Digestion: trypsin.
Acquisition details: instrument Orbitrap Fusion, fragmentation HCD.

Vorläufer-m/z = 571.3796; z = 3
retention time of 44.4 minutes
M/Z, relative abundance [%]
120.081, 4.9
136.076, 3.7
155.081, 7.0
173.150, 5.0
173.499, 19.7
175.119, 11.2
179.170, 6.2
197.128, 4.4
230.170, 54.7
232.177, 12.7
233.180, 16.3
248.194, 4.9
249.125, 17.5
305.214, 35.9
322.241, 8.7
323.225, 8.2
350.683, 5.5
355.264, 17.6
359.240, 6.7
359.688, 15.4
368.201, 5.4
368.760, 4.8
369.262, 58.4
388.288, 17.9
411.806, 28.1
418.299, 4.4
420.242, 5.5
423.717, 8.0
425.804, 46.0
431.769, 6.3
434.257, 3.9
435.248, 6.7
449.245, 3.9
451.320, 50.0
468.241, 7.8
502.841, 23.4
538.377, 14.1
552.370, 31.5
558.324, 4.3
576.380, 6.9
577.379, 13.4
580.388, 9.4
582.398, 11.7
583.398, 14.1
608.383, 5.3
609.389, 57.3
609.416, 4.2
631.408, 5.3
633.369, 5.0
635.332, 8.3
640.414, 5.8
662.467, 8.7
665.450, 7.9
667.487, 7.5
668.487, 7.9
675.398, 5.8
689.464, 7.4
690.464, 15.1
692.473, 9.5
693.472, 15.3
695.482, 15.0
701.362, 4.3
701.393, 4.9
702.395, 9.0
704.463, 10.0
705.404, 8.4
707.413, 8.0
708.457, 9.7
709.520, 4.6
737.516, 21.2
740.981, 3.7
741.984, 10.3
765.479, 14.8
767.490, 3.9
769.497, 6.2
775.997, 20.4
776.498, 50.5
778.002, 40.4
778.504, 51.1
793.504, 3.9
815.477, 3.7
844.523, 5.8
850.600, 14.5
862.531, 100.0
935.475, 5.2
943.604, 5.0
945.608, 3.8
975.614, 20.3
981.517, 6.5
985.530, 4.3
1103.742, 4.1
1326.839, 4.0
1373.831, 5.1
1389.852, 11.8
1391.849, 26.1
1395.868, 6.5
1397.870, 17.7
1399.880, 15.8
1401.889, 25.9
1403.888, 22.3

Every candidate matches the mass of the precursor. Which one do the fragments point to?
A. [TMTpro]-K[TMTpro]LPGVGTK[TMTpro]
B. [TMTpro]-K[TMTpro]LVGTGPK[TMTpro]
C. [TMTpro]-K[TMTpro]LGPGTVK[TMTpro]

[TMTpro]-K[TMTpro]LPGVGTK[TMTpro], listed as A. The number of matched b and y ions is 15 for A, 9 for B and 11 for C.

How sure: very strong, 99%
Ion assignments: intact tag = 305.21; b(1)^2+ = 369.26; b(2)^2+ = 425.80; y(6)^2+ = 431.77; y(1) = 451.32; b(4)^2+ = 502.84; y(2) = 552.37; y(3) = 609.39; b(7)^2+ = 631.41; y(4) = 708.46; a(1) = 709.52; b(1) = 737.52; y(5) = 765.48; y(6)-18 = 844.52; b(2) = 850.60; y(6) = 862.53; y(7) = 975.61; b(5) = 1103.74